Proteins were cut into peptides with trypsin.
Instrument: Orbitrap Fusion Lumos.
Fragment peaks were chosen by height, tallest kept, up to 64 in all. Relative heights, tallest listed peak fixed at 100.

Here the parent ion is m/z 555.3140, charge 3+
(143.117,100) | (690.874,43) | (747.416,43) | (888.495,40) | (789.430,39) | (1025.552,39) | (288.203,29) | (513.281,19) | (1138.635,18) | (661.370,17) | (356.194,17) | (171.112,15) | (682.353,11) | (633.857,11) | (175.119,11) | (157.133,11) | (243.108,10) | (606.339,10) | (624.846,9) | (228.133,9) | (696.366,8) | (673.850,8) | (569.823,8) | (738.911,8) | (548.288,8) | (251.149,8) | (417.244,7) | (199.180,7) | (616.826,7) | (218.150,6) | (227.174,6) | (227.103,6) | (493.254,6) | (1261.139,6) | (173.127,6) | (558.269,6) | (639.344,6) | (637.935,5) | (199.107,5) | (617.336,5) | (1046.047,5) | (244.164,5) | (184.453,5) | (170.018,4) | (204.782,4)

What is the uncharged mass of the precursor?
1662.920 Da, obtained as 3 × (m/z − 1.00728).

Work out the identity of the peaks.
175.119: y_1, 288.203: y_2, 417.244: y_3, 548.288: y_4, 661.370: y_5, 789.430: y_6, 888.495: y_7, 1025.552: y_8, 513.281: y_8(2+), 1138.635: y_9, 569.823: y_9(2+), 633.857: y_10(2+), 690.874: y_11(2+), 747.416: y_12(2+), 171.112: b_2, 624.846: y_10-H2O(2+), 682.353: y_11-NH3(2+), 738.911: y_12-NH3(2+), 143.117: a_2, 199.180: internal IL-CO, 227.174: internal IL, 228.133: internal LN, 243.108: internal NQ, 251.149: internal LH, 356.194: internal LNQ, 493.254: internal NQLH

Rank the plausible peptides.
GILNQLHVQLMELR
Conf.: 99%
Not ruled out: -

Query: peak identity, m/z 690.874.
The ion y_11(2+) accounts for m/z 690.874: the last 11 residues (NQLHVQLMELR), charge 2+.

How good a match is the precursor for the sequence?
-2.3 ppm, based on a calculated m/z of 555.3153.